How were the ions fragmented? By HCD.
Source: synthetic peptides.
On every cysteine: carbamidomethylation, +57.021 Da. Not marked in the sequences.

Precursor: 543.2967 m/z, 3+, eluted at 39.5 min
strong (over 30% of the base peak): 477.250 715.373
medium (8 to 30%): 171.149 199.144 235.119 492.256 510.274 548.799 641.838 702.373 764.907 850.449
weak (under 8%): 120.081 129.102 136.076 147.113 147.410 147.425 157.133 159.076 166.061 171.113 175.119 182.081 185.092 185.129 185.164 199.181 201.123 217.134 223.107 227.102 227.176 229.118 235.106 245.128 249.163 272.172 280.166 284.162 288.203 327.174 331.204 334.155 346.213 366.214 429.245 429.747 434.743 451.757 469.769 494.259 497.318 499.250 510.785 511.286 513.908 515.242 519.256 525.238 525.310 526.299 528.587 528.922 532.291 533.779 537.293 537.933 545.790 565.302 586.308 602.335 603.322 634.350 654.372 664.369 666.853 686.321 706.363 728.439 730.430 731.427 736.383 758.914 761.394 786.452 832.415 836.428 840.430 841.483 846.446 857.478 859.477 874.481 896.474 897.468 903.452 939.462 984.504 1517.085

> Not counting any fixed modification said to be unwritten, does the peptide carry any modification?
No.

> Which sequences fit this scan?
VVFWLHDSFPKPR (prob. 0.99)

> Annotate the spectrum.
y11^2 (715.373), y11^3 (477.250), a2 (171.149), y10^2 (641.838), b2 (199.144), y9^2 (548.799), y8^2 (492.256), y12^2 (764.907), y12^3 (510.274), F immonium (120.081), y4 (497.318), y6^2 (366.214), y1 (175.119), y4^2 (249.163), b3 (346.213), y6 (731.427), FP-28 internal (217.134), b7 (897.468), FW internal (334.155), b4 (532.291), y7 (846.446), FP internal (245.128), parent-18^3 (537.293), y2 (272.172), b8 (984.504), y11-18^2 (706.363), SF internal (235.106)